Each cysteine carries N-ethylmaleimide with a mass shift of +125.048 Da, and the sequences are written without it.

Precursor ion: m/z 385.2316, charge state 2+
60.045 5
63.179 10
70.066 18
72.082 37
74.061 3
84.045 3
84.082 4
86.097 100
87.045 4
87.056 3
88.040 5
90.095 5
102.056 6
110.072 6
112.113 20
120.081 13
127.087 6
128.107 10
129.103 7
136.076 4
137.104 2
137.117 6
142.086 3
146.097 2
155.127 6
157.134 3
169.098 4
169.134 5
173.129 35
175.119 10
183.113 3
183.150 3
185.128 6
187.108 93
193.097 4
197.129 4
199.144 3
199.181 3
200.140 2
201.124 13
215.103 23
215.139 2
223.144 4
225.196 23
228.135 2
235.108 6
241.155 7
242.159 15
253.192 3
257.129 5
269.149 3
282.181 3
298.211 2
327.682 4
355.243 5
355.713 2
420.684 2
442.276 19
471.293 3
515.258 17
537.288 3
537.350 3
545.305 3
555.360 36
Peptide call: DVISLSK[Label:13C(6)15N(2)] - 99%
Formula: C27[13C]6H60N6[15N]2O12
Monoisotopic mass: 768.4473 Da
Precursor mass error: +1.8 ppm
Explained intensity: 60%
Backbone bonds with an ion: 5 of 6
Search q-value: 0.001
Protein match: Protein Peter pan (ppan, Q9VDE5)
Protein positions: 119-125
Measured neutral mass: 768.449 Da
Residues whose order the peaks leave open: D1-V2
What each peak is:
60.045 5 S immonium
63.179 10 unknown
70.066 18 unknown
72.082 37 V immonium
74.061 3 unknown
84.045 3 unknown
84.082 4 unknown
86.097 100 L/I immonium
87.045 4 unknown
87.056 3 unknown
88.040 5 a1
90.095 5 unknown
102.056 6 unknown
110.072 6 unknown
112.113 20 unknown
120.081 13 unknown
127.087 6 unknown
128.107 10 unknown
129.103 7 unknown
136.076 4 unknown
137.104 2 unknown
137.117 6 y1-18
142.086 3 unknown
146.097 2 unknown
155.127 6 y1
157.134 3 unknown
169.098 4 unknown
169.134 5 unknown
173.129 35 IS-28 internal
175.119 10 unknown
183.113 3 IS-18 internal
183.150 3 unknown
185.128 6 unknown
187.108 93 a2
193.097 4 unknown
197.129 4 unknown
199.144 3 unknown
199.181 3 unknown
200.140 2 unknown
201.124 13 IS internal
215.103 23 b2
215.139 2 unknown
223.144 4 unknown
225.196 23 unknown
228.135 2 unknown
235.108 6 unknown
241.155 7 unknown
242.159 15 y2
253.192 3 unknown
257.129 5 unknown
269.149 3 unknown
282.181 3 unknown
298.211 2 unknown
327.682 4 unknown
355.243 5 y3
355.713 2 unknown
420.684 2 unknown
442.276 19 y4
471.293 3 unknown
515.258 17 unknown
537.288 3 unknown
537.350 3 y5-18
545.305 3 unknown
555.360 36 y5

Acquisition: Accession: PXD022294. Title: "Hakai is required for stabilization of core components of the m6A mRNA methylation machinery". The sample comes from Drosophila melanogaster. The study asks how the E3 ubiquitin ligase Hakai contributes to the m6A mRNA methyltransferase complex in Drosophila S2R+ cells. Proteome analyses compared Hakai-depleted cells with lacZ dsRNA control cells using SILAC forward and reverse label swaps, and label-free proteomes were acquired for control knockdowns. Conditions of this sample: strain: S2R+; material: cells; silac mix: Hakai knockdown (heavy) vs lacZ control knockdown (light), forward. Digestion protease: trypsin. Acquired on Q Exactive Plus with HCD.